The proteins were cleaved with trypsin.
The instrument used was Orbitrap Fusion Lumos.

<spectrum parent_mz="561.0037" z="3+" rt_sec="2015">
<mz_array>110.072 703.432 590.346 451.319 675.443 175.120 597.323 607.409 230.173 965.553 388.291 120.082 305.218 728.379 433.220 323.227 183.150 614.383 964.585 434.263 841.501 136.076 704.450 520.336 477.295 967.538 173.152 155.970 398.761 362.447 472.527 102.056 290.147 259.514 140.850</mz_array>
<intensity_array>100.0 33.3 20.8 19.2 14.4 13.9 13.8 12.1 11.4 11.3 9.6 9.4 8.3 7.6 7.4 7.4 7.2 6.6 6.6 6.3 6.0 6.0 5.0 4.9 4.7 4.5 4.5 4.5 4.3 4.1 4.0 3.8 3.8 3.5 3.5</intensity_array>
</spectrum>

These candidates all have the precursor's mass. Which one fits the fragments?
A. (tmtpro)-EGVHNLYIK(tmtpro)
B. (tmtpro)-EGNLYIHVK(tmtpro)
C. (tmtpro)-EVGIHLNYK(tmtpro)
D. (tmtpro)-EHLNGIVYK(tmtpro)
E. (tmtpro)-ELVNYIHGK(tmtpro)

(tmtpro)-EVGIHLNYK(tmtpro), candidate C. Compare the matched b and y ions: 3 for A, 2 for B, 6 for C, 3 for D and 2 for E.

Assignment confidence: 0.99
Matched peaks:
- imm. E, 102.056
- imm. H, 110.072
- imm. Y, 136.076
- y(1), 451.319
- b(6)^2, 477.295
- b(3), 590.346
- y(2), 614.383
- b(4), 703.432
- y(4), 841.501